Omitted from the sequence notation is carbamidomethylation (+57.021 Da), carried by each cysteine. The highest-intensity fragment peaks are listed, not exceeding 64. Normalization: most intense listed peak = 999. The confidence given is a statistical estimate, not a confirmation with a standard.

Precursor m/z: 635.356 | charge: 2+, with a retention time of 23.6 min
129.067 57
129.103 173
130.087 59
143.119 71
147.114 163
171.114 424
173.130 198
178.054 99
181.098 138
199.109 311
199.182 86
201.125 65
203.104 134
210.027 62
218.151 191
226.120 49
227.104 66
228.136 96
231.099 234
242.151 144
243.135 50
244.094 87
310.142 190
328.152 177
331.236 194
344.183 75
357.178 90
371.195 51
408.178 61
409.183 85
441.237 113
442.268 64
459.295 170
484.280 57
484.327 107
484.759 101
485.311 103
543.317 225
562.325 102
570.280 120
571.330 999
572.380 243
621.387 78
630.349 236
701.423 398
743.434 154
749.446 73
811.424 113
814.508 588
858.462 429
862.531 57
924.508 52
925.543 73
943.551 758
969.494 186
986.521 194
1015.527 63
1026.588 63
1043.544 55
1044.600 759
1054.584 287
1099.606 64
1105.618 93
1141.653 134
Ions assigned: y1+ = 147.114, y2+ = 218.151, y3+ = 331.236, y4+ = 459.295, y5+ = 572.380, y6+ = 701.423, y7+ = 814.508, y8+ = 943.551, y9+ = 1044.600, y10+ = 1141.653, y10++ = 571.330, b2+ = 129.067, b3+ = 226.120, b8+ = 811.424, y1-H2O+ = 129.103, y1-NH3+ = 130.087, y2-NH3+ = 201.125, y4-NH3+ = 442.268, y8-H2O+ = 925.543, y9-H2O+ = 1026.588, y10-H2O++ = 562.325, internal PT-CO = 171.114, internal PT-H2O = 181.098, internal PT = 199.109, internal TE-CO = 203.104, internal TE = 231.099, internal IQ = 242.151, internal EL = 243.135, internal PTE-H2O = 310.142, internal PTE = 328.152, internal TEL = 344.183, internal EIQ = 371.195, internal PTEL = 441.237, internal LEIQ = 484.280, internal PTELE = 570.280
Proposed peptides:
1) GAPTELEIQLAK, 0.99
Formula: C56H96N14O19 | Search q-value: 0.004 | Protein: Glutamate-1-semialdehyde 2,1-aminomutase (hemL, Q1Q3G1) | Species: Kuenenia stuttgartiensis | Termini: one end was not made by the enzyme | Stretches of unproven order: G1-A2

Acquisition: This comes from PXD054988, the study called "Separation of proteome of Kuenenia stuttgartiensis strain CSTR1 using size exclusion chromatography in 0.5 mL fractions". The sample was prepared from Candidatus Kuenenia stuttgartensis. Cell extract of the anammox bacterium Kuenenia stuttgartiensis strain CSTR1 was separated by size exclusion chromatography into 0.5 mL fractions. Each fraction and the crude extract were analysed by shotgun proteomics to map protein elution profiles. The sample: run type: fraction series; strain: CSTR1; material: cell extract; extract: size exclusion fraction F17 (0.5 mL); fraction: F17. Protease: trypsin. Recorded with HCD fragmentation (instrument: Orbitrap Fusion).